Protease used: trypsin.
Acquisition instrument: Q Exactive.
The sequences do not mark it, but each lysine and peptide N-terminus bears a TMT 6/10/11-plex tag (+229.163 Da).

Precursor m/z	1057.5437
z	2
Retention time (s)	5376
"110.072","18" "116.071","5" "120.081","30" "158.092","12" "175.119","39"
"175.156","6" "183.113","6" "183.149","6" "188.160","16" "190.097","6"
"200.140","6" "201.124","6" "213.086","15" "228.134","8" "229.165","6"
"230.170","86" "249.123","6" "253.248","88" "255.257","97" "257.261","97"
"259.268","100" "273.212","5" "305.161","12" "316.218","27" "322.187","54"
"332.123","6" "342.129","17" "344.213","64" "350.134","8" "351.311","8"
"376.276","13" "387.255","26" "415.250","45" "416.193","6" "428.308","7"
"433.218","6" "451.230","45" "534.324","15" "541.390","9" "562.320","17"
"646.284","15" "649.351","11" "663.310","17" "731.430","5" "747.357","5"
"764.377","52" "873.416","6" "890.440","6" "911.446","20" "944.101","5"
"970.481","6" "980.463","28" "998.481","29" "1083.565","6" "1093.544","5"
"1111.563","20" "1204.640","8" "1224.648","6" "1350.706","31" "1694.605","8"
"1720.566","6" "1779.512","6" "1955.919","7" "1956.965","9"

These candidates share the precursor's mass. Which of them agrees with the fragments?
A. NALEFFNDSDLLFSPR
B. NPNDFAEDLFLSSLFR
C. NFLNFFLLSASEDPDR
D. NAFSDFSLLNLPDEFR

D, peptide NAFSDFSLLNLPDEFR.

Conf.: 99%
Identified fragments: 120.08 [imm(F)]; 158.09 [y1-NH3]; 175.12 [y1]; 183.11 [int SL-H2O]; 200.14 [int LN-CO]; 201.12 [int SL]; 213.09 [int PD]; 228.13 [int LN]; 230.17 [cleaved tag]; 305.16 [y2-NH3]; 316.22 [a1]; 322.19 [y2]; 332.12 [int FSD-H2O]; 342.13 [int PDE]; 344.21 [b1]; 350.13 [int FSD]; 387.26 [a2]; 415.25 [b2]; 433.22 [y3-H2O]; 451.23 [y3]; 534.32 [a3]; 562.32 [b3]; 646.28 [y5-NH3]; 649.35 [b4]; 663.31 [y5]; 747.36 [b5-NH3]; 764.38 [b5]; 873.42 [y7-NH3]; 890.44 [y7]; 911.45 [b6]; 970.48 [a7]; 980.46 [b7-H2O]; 998.48 [b7]; 1083.57 [a8]; 1093.54 [b8-H2O]; 1111.56 [b8]; 1224.65 [b9]; 1350.71 [y11]